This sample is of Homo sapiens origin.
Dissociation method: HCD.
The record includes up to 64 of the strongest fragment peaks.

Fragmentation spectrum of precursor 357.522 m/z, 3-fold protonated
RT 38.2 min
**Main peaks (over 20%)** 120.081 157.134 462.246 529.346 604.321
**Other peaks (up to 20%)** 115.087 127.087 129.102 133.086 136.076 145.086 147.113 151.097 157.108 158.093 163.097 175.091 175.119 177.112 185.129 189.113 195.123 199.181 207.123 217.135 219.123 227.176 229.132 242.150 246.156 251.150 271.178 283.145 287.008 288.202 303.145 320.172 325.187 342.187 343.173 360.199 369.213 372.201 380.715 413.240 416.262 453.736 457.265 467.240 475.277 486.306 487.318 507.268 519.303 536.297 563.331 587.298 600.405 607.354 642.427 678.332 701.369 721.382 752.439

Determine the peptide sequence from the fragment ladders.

Given a precursor m/z of 357.522 and a charge of 3+, the neutral mass equals 1069.544 Da.

Beginning at water plus a proton (19.018), read the y ions from the C-terminus:
y1 175.119: +156.101 = R
y2 246.156: +71.037 = A
y3 360.199: +114.043 = N
y4 507.268: +147.069 = F
y5 604.321: +97.053 = P
Spacing between the final y ion and MH+: 466.23 = an open gap

So far the sequence reads [466.23 Da]PFNAR, with masses in place of the unread parts.

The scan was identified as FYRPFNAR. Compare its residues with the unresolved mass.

466.23 = FYR (calculated 466.233)
Total: 1069.546 Da calculated, 1069.544 Da from the precursor.

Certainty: secure
Interpreted peaks:
ion	m/z
imm. F	120.081
imm. Y	136.076
y1-H2O	157.108
y1-NH3	158.093
y1	175.119
y2-NH3	229.132
y2	246.156
a2	283.145
int. YR	320.172
y3-H2O	342.187
y3-NH3	343.173
y3	360.199
y6-NH3++	372.201
y6++	380.715
y7-NH3++	453.736
y7++	462.246
b3	467.240
y4	507.268
y5-NH3	587.298
y5	604.321